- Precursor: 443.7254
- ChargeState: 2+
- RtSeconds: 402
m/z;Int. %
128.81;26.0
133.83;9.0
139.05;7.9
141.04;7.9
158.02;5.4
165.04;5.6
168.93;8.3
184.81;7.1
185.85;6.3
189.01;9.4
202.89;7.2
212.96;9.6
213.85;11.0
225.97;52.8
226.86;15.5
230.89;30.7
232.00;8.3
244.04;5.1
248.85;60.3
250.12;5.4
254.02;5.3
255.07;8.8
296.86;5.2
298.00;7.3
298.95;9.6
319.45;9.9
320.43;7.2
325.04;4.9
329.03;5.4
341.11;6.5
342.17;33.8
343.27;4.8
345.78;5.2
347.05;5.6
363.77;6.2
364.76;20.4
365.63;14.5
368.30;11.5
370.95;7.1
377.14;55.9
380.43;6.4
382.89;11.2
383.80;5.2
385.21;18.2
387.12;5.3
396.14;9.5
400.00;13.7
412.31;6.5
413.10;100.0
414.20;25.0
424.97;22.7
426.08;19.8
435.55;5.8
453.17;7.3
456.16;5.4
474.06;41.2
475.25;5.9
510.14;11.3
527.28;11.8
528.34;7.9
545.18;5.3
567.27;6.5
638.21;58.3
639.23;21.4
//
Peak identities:
133.83 y1
158.02 a2
168.93 b2-NH3
230.89 y2-H2O
248.85 y2
325.04 b3-NH3
342.17 b3
377.14 y3
396.14 b4-NH3
413.10 b4
414.20 b4 13C
456.16 y4-H2O
474.06 y4
475.25 y4 13C
510.14 b5
545.18 y5
638.21 b6
639.23 b6 13C
Best candidate: ANRAPKDD, probability 0.99
Mods: none | Molecular formula: C35H59N13O14 | Calculated mass: 885.4304 Da | Bond coverage: 5 of 7 | Source protein: Large ribosomal subunit assembly factor BipA (bipA, P0A3B3) | Taxon: Escherichia coli | Measured neutral mass: 885.436 Da

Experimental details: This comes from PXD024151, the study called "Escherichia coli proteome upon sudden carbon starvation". Taxon: Escherichia coli. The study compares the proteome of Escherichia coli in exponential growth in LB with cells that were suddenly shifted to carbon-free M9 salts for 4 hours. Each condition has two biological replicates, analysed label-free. The digestion used trypsin. Peptides were fragmented with CID and the spectra were recorded on LTQ Orbitrap Elite. Low-resolution MS/MS; allow 0.5 m/z on fragment masses.